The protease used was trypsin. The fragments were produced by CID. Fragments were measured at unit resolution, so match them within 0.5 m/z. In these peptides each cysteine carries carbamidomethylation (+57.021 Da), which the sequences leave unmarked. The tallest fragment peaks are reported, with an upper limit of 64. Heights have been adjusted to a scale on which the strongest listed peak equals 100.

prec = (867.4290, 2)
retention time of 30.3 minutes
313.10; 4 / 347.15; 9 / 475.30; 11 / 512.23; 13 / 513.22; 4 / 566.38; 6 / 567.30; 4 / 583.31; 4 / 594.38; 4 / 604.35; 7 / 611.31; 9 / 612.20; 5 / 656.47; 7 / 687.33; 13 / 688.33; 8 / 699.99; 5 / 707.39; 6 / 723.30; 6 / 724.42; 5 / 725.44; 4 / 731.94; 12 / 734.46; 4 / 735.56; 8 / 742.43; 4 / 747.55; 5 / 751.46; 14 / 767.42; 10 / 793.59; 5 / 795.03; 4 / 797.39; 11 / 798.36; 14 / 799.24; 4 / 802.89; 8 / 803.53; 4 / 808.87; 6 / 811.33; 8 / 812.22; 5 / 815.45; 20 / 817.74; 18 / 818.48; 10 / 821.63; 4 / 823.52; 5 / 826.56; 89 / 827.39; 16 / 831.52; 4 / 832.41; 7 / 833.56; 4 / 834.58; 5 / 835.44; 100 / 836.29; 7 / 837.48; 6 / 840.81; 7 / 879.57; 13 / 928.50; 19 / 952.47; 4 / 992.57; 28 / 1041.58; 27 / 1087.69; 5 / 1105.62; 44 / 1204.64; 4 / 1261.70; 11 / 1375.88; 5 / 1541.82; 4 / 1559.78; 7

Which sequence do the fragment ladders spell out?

Precursor neutral mass is 1732.843 Da (m/z 867.4290, charge state 2+).

Series: y; read from: C-terminus; start: water plus a proton (19.018):
y(n) 347.15: +328.13 = residues left unassigned
y(n) 475.30: +128.15 = K/Q
y(n) 604.35: +129.05 = E
y(n) 751.46: +147.11 = perhaps F, or M(+15.99)
y(n) 879.57: +128.11 = K/Q
y(n) 992.57: +113.00 = L/I
y(n) 1105.62: +113.05 = L/I
y(n) 1204.64: +99.02 = V
y(n) 1261.70: +57.06 = G
y(n) 1375.88: +114.18 = N
Step from the final y ion to the whole peptide (MH+): 357.97 = residues left unassigned

b series, read from the N-terminus, beginning at a proton (1.007):
b(n) 742.43: +741.42 = residues left unassigned
b(n) 1559.78: +817.35 = residues left unassigned
Delta mass, final b ion to full peptide (MH+ minus water): 156.06 = R

Joining the ladders at b 1559.78 and y 347.15: 172.07 = possibly A + T, or D + G

These steps get as far as (357.97 Da)NGVLL(K/Q)(147.11 Da)E(K/Q)(172.07 Da)R, leaving the gaps open. L stands for leucine or isoleucine, which have the same mass.

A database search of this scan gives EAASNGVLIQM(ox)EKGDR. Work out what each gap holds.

357.97 Da is EAAS, whose residues add up to 358.149.
147.11 Da is M(ox), whose residues add up to 147.035.
172.07 Da is GD, whose residues add up to 172.048.
Total: 1732.841 Da calculated, 1732.843 Da from the precursor.

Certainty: 0.99
Fragment ions:
347.15	y3
475.30	y4
512.23	b6-H2O
604.35	y5
611.31	b7-H2O
612.20	b7-H2O isotope
731.94	y13^2+
742.43	b8
751.46	y6
767.42	y14^2+
802.89	y15^2+
879.57	y7
992.57	y8
1087.69	y9-H2O
1105.62	y9
1204.64	y10
1261.70	y11
1375.88	y12
1541.82	b15-H2O
1559.78	b15